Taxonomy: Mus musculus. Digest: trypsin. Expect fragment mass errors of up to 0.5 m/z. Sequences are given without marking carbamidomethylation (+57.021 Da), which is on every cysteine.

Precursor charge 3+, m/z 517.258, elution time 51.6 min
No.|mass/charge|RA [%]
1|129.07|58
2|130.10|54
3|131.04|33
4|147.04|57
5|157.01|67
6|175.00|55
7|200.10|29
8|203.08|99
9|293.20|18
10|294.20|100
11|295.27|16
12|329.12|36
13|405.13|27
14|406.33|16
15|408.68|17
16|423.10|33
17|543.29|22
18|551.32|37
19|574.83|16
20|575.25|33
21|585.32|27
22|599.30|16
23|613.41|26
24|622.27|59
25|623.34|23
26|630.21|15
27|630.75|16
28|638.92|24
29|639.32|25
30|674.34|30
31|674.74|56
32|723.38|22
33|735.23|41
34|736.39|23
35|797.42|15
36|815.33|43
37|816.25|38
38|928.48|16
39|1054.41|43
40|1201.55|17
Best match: SN(deam)AQRQEIAQEFK, probability 98%
Elemental formula: C65H104N20O24; Intensity explained: 60%; From protein: Annexin A5 (Anxa5, P48036); Organism: Mus musculus; Precursor neutral mass: 1548.752 Da
Matched peaks: [(129.07, "y1-H2O"), (147.04, "y1"), (175.00, "a2"), (203.08, "b2"), (294.20, "y2"), (405.13, "y3-H2O"), (408.68, "b7 2+"), (423.10, "y3"), (551.32, "y4"), (575.25, "y9 2+"), (622.27, "y5"), (623.34, "y5 13C"), (630.21, "y10-H2O 2+ or y10-NH3 2+"), (639.32, "y10 2+"), (674.74, "y11 2+"), (735.23, "y6"), (736.39, "y6 13C"), (797.42, "b7-H2O"), (815.33, "b7"), (928.48, "b8")]